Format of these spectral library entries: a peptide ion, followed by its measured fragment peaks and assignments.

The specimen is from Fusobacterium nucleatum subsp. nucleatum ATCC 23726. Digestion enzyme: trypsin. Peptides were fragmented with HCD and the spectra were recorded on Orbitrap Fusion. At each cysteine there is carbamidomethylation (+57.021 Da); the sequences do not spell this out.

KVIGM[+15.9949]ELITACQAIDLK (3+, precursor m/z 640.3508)
peak 173.092 9 (internal-TA)
peak 173.435 14
peak 215.139 8 (internal-IT)
peak 260.197 49 (y2)
peak 289.097 25 (internal-CQ)
peak 300.155 12 (internal-AID)
peak 334.108 18 (internal-GM[+15.9949]E)
peak 337.681 11 (b6++)
peak 341.255 14 (b3)
peak 360.134 31 (internal-ACQ)
peak 375.224 42 (y3)
peak 380.226 8
peak 383.194 8
peak 390.235 14
peak 411.192 8
peak 424.221 13 (y7++)
peak 428.214 13 (internal-QAID)
peak 430.198 12
peak 431.176 11
peak 447.192 24 (internal-IGM[+15.9949]E)
peak 473.228 7
peak 488.308 25 (y4)
peak 501.281 9 (b9++)
peak 503.318 9
peak 532.242 14
peak 544.266 8
peak 545.309 12 (b5)
peak 559.346 42 (y5)
peak 560.295 21
peak 588.253 17
peak 610.356 12 (b6-CH4SO)
peak 646.353 9
peak 659.313 8
peak 669.390 8 (y6-H2O)
peak 670.380 23 (y6-NH3)
peak 673.355 10
peak 674.357 100 (b6)
peak 687.409 27 (y6)
peak 688.399 10
peak 690.315 14
peak 707.409 26
peak 723.442 22 (b7-CH4SO)
peak 759.441 16 (a7)
peak 760.382 9
peak 778.448 10
peak 787.443 83 (b7)
peak 789.439 14
peak 803.399 27
peak 812.468 8
peak 830.413 8 (b15++)
peak 835.471 30
peak 836.505 19
peak 847.439 65 (y7)
peak 873.475 10
peak 900.523 35 (b8)
peak 902.489 18
peak 906.505 11
peak 918.477 46 (y8)
peak 983.562 12 (b9-H2O)
peak 1001.567 10 (b9)
peak 1003.535 7
peak 1019.524 65 (y9)
peak 1072.619 9 (b10)
peak 1132.615 11 (y10)
Match probability: 99%

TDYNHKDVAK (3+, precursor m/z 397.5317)
peak 110.071 28 (imm(H))
peak 120.081 22
peak 129.066 13
peak 129.102 66 (y1-H2O)
peak 130.086 35 (y1-NH3)
peak 136.076 100 (imm(Y))
peak 145.097 8
peak 146.060 4
peak 147.113 42 (y1)
peak 171.076 27
peak 173.448 11
peak 175.119 5
peak 181.062 4
peak 189.087 14 (a2)
peak 199.071 9 (b2-H2O)
peak 200.140 5 (y2-H2O)
peak 217.081 11 (b2)
peak 218.150 20 (y2)
peak 223.156 15
peak 224.115 5
peak 226.119 9
peak 232.141 4
peak 233.093 10
peak 235.084 8
peak 244.130 7
peak 251.103 33
peak 251.154 12
peak 252.109 16
peak 261.088 4
peak 261.156 8
peak 266.162 9
peak 279.101 7
peak 317.219 9 (y3)
peak 332.191 4
peak 349.207 6 (y6++)
peak 360.203 5
peak 363.178 6
peak 380.202 5 (internal-NHK)
peak 381.189 6 (internal-HKD)
peak 406.223 7 (y7++)
peak 414.227 6 (y4-H2O)
peak 415.180 6
peak 419.227 13
peak 431.237 9
peak 432.246 12 (y4)
peak 480.257 5 (internal-HKDV)
peak 495.230 5 (internal-NHKD)
peak 502.209 7
peak 518.271 33
peak 530.198 5 (internal-DYNH)
peak 550.267 4
peak 551.291 8
peak 560.343 15 (y5)
peak 615.287 6
peak 616.270 5
peak 633.299 36
peak 641.271 7
peak 658.303 8
peak 665.328 5
peak 697.402 10 (y6)
peak 755.314 5
peak 756.314 5
peak 773.321 6
peak 811.449 4 (y7)
Match probability: 99%

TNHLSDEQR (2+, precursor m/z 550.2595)
peak 110.057 3
peak 110.071 38 (imm(H))
peak 112.087 3 (imm(R-NH3))
peak 129.067 7
peak 129.102 13
peak 130.086 2
peak 136.076 5
peak 138.066 4
peak 147.115 6
peak 156.077 4
peak 158.091 5 (y1-NH3)
peak 173.423 10
peak 173.462 15
peak 175.118 19 (y1)
peak 199.069 3 (b2-NH3)
peak 199.180 5
peak 216.094 5 (b2)
peak 216.135 12
peak 223.156 15 (internal-HL-CO)
peak 224.110 4
peak 227.180 3
peak 232.141 11
peak 233.141 10
peak 235.082 5
peak 240.096 4
peak 251.150 18 (internal-HL)
peak 252.105 5
peak 272.136 4
peak 286.147 5 (y2-NH3)
peak 303.178 35 (y2)
peak 308.139 4
peak 325.165 3 (a3)
peak 335.148 10 (b3-H2O)
peak 336.133 27 (b3-NH3)
peak 353.158 47 (b3)
peak 421.218 6
peak 432.220 27 (y3)
peak 433.233 5
peak 442.301 14
peak 442.717 48 (y7++)
peak 449.217 6 (b4-NH3)
peak 458.258 11
peak 466.244 6 (b4)
peak 473.704 10
peak 482.712 9
peak 485.285 66
peak 487.276 5
peak 491.233 5
peak 499.743 8 (y8++)
peak 506.230 4
peak 532.266 6
peak 532.745 7
peak 533.248 18
peak 541.247 6 (p-H2O++)
peak 541.746 23 (p-NH3++)
peak 547.247 12 (y4)
peak 634.282 100 (y5)
peak 747.367 82 (y6)
peak 884.430 23 (y7)
Match probability: 99%